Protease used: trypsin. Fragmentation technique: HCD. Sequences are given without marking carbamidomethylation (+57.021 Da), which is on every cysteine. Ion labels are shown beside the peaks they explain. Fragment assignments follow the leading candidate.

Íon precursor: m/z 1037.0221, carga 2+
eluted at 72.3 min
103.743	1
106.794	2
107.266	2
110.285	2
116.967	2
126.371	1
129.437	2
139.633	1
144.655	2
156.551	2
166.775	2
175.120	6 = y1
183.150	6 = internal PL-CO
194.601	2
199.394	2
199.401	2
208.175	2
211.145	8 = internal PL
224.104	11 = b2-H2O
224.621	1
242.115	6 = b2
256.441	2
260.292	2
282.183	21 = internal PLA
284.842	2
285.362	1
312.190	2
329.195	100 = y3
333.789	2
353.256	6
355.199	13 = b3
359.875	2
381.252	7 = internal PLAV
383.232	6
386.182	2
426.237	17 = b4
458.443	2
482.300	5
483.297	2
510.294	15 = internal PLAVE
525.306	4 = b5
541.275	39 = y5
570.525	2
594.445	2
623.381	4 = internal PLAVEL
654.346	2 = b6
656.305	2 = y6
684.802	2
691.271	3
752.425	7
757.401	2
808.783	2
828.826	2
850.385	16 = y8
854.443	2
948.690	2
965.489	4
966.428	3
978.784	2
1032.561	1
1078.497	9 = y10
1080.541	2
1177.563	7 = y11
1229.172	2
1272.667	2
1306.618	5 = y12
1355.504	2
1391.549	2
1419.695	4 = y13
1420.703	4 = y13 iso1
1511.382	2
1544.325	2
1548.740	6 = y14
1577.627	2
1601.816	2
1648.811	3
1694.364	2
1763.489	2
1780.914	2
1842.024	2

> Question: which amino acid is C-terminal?
Arginine, i.e. R.

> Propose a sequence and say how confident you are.
  (+43.01)-TPLAVELEVLDGHDPDPGR | 99%